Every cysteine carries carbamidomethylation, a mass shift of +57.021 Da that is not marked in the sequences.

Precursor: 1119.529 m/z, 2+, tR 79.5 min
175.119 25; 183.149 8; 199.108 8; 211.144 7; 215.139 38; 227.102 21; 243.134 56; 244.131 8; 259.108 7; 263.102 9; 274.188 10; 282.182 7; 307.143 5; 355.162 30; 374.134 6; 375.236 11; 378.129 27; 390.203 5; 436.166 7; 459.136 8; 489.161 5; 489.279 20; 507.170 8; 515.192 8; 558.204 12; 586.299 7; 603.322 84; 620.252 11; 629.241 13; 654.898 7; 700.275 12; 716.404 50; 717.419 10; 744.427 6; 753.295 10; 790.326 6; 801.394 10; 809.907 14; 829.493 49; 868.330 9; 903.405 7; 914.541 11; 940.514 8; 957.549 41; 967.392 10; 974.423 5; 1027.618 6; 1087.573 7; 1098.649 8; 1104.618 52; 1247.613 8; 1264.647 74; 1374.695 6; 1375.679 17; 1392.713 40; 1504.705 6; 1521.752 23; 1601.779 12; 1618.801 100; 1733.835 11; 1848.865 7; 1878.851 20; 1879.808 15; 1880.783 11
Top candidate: IEFDDPEQCFQLINNTVR
Posterior probability: 0.99
Mods: only the fixed ones; Formula: C97H148N26O33S; Monoisotopic mass: 2237.0423 Da; Bonds covered: 16 of 17; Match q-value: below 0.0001; Species: Dreissena polymorpha; Measured neutral mass: 2237.043 Da
Peak identities: 175.119 -> y1 +R | 274.188 -> y2 +V | 375.236 -> y3 +T | 489.279 -> y4 +N | 603.322 -> y5 +N | 716.404 -> y6 +I | 829.493 -> y7 +L | 957.549 -> y8 +Q | 1104.618 -> y9 +F | 1264.647 -> y10 +C | 1392.713 -> y11 +Q | 1521.752 -> y12 +E | 1618.801 -> y13 +P | 809.907 -> y13^2 | 1733.835 -> y14 +D | 1848.865 -> y15 +D | 243.134 -> b2 +IE | 390.203 -> b3 +F | 620.252 -> b5 +DD | 586.299 -> y5-NH3 | 940.514 -> y8-NH3 | 1247.613 -> y10-NH3 | 1374.695 -> y11-H2O | 1375.679 -> y11-NH3 | 1601.779 -> y13-NH3 | 801.394 -> y13-NH3^2 | 215.139 -> a2 | 199.108 -> int PE-CO | 227.102 -> int PE | 263.102 -> int FD | 355.162 -> int PEQ | 378.129 -> int FDD | 436.166 -> int QCF | 507.170 -> int EFDD | 515.192 -> int PEQC

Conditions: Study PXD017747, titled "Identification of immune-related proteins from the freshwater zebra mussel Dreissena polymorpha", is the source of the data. In terms of species, the sample is from Dreissena polymorpha. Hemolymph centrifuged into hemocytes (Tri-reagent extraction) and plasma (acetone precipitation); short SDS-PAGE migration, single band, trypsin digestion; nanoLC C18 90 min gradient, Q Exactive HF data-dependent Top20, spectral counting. enzyme=trypsin. Which instrument? Q Exactive HF.